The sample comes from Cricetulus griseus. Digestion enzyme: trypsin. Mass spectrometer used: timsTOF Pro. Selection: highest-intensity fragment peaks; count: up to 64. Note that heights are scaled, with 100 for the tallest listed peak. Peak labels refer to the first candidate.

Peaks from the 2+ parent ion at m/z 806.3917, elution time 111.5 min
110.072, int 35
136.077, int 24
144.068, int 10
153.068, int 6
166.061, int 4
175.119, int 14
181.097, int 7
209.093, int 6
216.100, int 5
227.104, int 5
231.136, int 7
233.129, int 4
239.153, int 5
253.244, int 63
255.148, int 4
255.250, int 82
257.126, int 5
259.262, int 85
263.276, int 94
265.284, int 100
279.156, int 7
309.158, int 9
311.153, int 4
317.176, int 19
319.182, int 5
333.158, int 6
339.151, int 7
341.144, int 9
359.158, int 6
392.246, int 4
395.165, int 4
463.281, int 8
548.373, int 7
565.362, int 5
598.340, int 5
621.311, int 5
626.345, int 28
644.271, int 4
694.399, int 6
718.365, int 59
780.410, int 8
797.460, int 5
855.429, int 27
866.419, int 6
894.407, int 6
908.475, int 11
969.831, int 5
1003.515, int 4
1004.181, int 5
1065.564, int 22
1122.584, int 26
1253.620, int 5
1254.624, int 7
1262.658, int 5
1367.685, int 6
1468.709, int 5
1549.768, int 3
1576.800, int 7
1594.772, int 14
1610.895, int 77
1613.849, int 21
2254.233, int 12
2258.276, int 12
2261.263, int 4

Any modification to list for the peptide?
Yes. Present: acetylation on the N-terminus.

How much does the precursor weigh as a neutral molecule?
(m/z − 1.00728) × 2 = 1610.769 Da.

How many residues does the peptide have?
Its length is 13 residues.

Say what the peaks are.
110.07: immonium H
136.08: immonium Y
144.07: b1
175.12: y1
227.10: b2-H2O
255.15: y2-NH3
341.14: b3-H2O
359.16: b3
621.31: y4
644.27: b6
718.37: y5
855.43: y6
866.42: a8
894.41: b8
1065.56: y8
1122.58: y9
1253.62: y10
1254.62: y10 13C
1367.69: y11
1468.71: y12

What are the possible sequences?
{"[Acetyl]-TTNMGPLHPYWPR": "99%"}